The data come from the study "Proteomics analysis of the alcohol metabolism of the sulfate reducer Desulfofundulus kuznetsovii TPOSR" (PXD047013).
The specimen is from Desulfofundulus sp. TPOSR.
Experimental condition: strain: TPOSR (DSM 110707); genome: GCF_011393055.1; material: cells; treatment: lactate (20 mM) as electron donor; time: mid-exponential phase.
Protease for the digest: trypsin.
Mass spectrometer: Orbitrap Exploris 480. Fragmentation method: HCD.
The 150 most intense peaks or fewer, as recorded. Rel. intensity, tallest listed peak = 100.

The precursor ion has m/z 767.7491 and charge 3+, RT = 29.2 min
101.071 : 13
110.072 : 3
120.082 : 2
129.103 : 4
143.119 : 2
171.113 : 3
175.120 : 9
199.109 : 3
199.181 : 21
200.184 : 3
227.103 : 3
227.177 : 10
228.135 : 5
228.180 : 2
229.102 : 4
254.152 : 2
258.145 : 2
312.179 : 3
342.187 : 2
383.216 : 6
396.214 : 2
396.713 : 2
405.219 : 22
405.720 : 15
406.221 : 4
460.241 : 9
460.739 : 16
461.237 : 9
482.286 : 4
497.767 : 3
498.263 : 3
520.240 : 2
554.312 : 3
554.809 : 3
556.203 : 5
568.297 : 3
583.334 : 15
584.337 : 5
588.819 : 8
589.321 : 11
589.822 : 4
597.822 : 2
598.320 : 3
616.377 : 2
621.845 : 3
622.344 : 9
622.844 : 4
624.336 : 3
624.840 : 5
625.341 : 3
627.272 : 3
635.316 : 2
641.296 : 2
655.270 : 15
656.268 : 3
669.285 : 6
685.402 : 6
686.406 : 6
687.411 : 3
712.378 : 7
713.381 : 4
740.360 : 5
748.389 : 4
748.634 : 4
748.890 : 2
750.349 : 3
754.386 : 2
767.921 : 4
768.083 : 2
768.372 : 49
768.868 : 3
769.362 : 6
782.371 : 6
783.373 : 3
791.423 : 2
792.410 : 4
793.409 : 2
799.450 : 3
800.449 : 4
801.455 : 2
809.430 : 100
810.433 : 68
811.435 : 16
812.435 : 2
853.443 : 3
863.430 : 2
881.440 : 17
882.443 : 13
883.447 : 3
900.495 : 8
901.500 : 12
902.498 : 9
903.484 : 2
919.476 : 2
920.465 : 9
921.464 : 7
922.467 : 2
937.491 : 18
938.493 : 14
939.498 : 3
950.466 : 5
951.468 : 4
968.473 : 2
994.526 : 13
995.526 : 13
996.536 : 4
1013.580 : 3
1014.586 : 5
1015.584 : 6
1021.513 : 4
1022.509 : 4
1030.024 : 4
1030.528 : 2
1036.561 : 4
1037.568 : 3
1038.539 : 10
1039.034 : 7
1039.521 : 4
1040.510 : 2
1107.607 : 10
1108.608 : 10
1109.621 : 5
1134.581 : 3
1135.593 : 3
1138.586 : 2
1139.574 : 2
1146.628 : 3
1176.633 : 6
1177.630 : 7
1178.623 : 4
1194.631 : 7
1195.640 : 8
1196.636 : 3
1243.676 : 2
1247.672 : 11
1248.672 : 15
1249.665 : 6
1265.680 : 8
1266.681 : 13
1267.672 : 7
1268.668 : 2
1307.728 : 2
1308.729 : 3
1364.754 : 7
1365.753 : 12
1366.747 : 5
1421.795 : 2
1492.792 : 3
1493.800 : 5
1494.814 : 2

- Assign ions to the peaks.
  y1 175.120
y2 312.179
y3 383.216
y4 482.286
y5 583.334
y6 712.378
y7 809.430
y7++ 405.219
y8 937.491
y9 1036.561
b2 227.177
b7 782.371
b8 881.440
b9 994.526
b9++ 497.767
b10 1107.607
b10++ 554.312
b11 1194.631
b11++ 597.822
b12 1265.680
b13 1364.754
y7-H2O 791.423
y7-NH3 792.410
y7-H2O++ 396.214
y8-H2O 919.476
y8-NH3 920.465
y8-H2O++ 460.241
y8-NH3++ 460.739
b8-H2O 863.430
b11-H2O 1176.633
b11-H2O++ 588.819
b12-H2O 1247.672
b12-H2O++ 624.336
a2 199.181
a8 853.443
int AV-CO 143.119
int AV 171.113
int PE-CO 199.109
int PE 227.103
int VQ 228.135
int SAV 258.145
int PETVAH 635.316
imm. Q 101.071
imm. H 110.072
a2 iso1 200.184
b2 iso1 228.180
y7-H2O++ iso1 396.713
y7++ iso1 405.720
y7++ iso2 406.221
y8-NH3++ iso1 461.237
b10++ iso1 554.809
y5 iso1 584.337
b11-H2O++ iso1 589.321
b11-H2O++ iso2 589.822
b11++ iso1 598.320
b12-H2O++ iso1 624.840
b12-H2O++ iso2 625.341
y6 iso1 713.381
b7 iso1 783.373
y7-NH3 iso1 793.409
y7 iso1 810.433
y7 iso2 811.435
y7 iso3 812.435
b8 iso1 882.443
b8 iso2 883.447
y8-NH3 iso1 921.464
y8-NH3 iso2 922.467
y8 iso1 938.493
y8 iso2 939.498
b9 iso1 995.526
b9 iso2 996.536
y9 iso1 1037.568
b10 iso1 1108.608
b11-H2O iso1 1177.630
b11 iso1 1195.640
b11 iso2 1196.636
b12-H2O iso1 1248.672
b12-H2O iso2 1249.665
b12 iso1 1266.681

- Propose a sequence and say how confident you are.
  IITDSDHVILSAVQPETVAHR
ID confidence: very strong
Other contenders: nothing close